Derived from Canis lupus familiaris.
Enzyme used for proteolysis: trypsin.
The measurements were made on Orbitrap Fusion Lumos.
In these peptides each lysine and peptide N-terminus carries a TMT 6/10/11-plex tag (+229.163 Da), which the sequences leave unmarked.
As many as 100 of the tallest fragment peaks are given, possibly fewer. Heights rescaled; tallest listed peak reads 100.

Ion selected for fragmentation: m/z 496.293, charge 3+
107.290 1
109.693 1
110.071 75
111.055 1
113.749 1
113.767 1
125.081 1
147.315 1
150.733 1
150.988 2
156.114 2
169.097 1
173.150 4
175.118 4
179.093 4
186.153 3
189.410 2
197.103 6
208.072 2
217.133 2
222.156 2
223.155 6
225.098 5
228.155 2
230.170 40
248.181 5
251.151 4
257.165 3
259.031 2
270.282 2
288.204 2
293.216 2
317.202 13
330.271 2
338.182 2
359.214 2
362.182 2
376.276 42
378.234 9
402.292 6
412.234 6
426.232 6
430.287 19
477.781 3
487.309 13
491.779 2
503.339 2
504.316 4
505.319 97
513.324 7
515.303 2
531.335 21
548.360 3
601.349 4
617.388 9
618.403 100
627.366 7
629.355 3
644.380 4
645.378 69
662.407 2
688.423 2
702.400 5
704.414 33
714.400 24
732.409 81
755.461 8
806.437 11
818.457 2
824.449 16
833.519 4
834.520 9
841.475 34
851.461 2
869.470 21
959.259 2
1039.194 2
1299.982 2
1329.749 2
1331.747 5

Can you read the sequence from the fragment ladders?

Precursor: m/z 496.293; charge: 3+; neutral mass: 1485.857 Da.

y series, reading in from the C-terminus, initial value water plus a proton (19.018):
y1 376.276: +357.258 = K(+229.16)
y2 505.319: +129.043 = E
y3 618.403: +113.084 = L/I
y4 755.461: +137.058 = H
Last y -> MH+ (whole peptide): 731.40 = a gap, left open

Starting from a proton (1.007), the b series reads from the N-terminus:
b1 317.202: +316.195 = S with the terminal +229.16
b2 430.287: +113.085 = L/I
b3 531.335: +101.048 = T
b4 645.378: +114.043 = N
b5 732.409: +87.031 = S
b6 869.470: +137.061 = H
Last b ion to MH+ minus water: 599.38 = a gap, left open

matched_peptide = SLTNSHLEK; calculated_mass = 1485.856 Da. The mass differences alone cannot distinguish L from I.

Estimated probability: 0.99
Peak assignments: 376.276 -> y1 +K, 505.319 -> y2 +E, 618.403 -> y3 +L, 755.461 -> y4 +H, 378.234 -> y4^2, 317.202 -> b1 +S, 430.287 -> b2 +L, 531.335 -> b3 +T, 645.378 -> b4 +N, 732.409 -> b5 +S, 869.470 -> b6 +H, 491.779 -> b7^2 +L, 487.309 -> y2-H2O, 513.324 -> b3-H2O, 627.366 -> b4-H2O, 714.400 -> b5-H2O, 851.461 -> b6-H2O, 426.232 -> b6-H2O^2, 402.292 -> a2, 503.339 -> a3, 704.414 -> a5, 841.475 -> a6, 197.103 -> int. SH-CO, 223.155 -> int. HL-CO, 225.098 -> int. SH, 251.151 -> int. HL, 338.182 -> int. SHL, 110.071 -> immonium H, 230.170 -> cleaved tag